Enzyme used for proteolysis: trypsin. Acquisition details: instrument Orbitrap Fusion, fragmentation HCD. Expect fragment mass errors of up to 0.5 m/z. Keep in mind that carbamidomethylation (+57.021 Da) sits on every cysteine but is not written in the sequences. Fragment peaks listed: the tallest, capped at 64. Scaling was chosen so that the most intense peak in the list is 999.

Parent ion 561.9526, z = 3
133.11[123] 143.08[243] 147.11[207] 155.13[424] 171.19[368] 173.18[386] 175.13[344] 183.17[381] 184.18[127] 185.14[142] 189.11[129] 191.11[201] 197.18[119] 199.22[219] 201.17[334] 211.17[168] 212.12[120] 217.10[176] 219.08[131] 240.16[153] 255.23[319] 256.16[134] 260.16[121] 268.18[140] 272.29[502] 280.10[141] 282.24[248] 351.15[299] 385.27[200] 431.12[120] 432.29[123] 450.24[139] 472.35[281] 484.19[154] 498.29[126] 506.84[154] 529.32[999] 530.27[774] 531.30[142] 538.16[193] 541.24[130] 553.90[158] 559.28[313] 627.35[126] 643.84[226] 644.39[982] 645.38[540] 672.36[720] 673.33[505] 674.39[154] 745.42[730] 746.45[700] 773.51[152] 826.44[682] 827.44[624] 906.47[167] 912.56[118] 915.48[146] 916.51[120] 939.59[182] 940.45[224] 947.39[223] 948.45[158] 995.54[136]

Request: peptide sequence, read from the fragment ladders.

Neutral mass 1682.836 Da (precursor m/z 561.9526, 3+).

y ladder as read from the C-terminus, with water plus a proton (19.018) as the base:
y1 175.13: +156.11 = R
y2 272.29: +97.16 = P
y3 385.27: +112.98 = L/I
y4 472.35: +87.08 = S
y5 529.32: +56.97 = G
y6 644.39: +115.07 = D
y7 745.42: +101.03 = T
y9 915.48: +170.06 = a gap (could be A + V, or G + L/I, in either order)
From the last y ion up to MH+: 768.36 = an unassigned stretch

b ladder, read from the N-terminal end, beginning with a proton (1.007):
b(n) 559.28: +558.27 = an unassigned stretch
b(n) 672.36: +113.08 = L/I
b(n) 826.44: +154.08 = a gap (could be G + P, in either order)
b(n) 939.59: +113.15 = L/I

From b 672.36, y 915.48 and the neutral mass: 97.01 = P
From b 826.44, y 915.48 and the neutral mass: 57.07 = G

Partial sequence: (558.27 Da)LPGLTDGSLPR. L stands for leucine or isoleucine, which have the same mass.

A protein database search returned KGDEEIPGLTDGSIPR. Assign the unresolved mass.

Gap 558.27 -> KGDEE (558.229)
Its calculated mass is 1682.848 Da, and the precursor gives 1682.836.

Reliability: 99%
Explained peaks: {"y(1)+": 175.13, "y(2)-NH3+": 255.23, "y(2)+": 272.29, "b(5)++": 280.10, "y(3)+": 385.27, "y(4)+": 472.35, "y(10)++": 506.84, "y(5)+": 529.32, "b(5)-H2O+": 541.24, "b(5)+": 559.28, "y(6)-NH3+": 627.35, "y(6)+": 644.39, "y(6)+ 13C": 645.38, "b(6)+": 672.36, "y(7)+": 745.42, "b(8)+": 826.44, "y(9)+": 915.48, "b(9)+": 939.59, "y(10)-NH3+": 995.54}